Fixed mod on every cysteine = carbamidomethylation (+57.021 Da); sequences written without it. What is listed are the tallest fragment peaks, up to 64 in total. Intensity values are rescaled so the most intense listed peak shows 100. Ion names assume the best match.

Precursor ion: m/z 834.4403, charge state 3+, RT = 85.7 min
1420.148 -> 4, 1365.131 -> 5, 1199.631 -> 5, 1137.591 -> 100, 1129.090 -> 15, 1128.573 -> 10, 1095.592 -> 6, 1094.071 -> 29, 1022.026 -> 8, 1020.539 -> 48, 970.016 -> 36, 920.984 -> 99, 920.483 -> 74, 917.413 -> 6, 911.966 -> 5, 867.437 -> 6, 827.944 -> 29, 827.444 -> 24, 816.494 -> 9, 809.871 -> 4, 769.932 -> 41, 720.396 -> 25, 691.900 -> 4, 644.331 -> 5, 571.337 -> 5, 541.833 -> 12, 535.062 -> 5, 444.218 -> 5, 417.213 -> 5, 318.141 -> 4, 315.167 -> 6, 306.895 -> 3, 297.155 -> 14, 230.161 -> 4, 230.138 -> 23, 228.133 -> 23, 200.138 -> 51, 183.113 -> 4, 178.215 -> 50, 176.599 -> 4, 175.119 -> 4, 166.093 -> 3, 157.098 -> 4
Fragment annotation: 175.119: y1 +R, 571.337: y4 +PLW, 541.833: y7(2+) +K(+114.04)IR, 720.396: y11(2+), 769.932: y12(2+) +V, 827.444: y13(2+) +D, 920.483: y14(2+) +W, 970.016: y15(2+) +V, 1020.539: y16(2+) +T, 1094.071: y17(2+) +F, 1137.591: y18(2+) +S, 228.133: b2 +NI, 315.167: b3 +S, 911.966: y14-NH3(2+), 1128.573: y18-H2O(2+), 1129.090: y18-NH3(2+), 297.155: b3-H2O, 444.218: b4-H2O, 644.331: b6-H2O, 200.138: a2, 157.098: internal-VG, 827.944: y13(2+) 13C, 920.984: y14(2+) 13C
Best candidate: NISFTVWDVGGQDK(+114.04)IRPLWR
Chance of being right: 99%
Molecular formula: C114H173N33O31
Precursor neutral mass: 2500.299 Da
Order not fixed by the main ion series: N1-I2, G10-D13, K14-R16, P17-W19

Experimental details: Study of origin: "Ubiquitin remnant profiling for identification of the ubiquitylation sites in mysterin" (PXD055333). The sample derives from Homo sapiens. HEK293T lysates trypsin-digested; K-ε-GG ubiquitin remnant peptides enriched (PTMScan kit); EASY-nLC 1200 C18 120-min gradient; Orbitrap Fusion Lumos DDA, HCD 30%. Recorded for this sample: strain: HEK293T; material: cells; genotype: mysterin RING finger and RZ finger mutant (H4014N/H4509A) overexpression; extract: K-ε-GG ubiquitin remnant peptide enrichment. Digestion of the proteins employed trypsin. Fragment spectra were generated by HCD and measured on Orbitrap Fusion Lumos.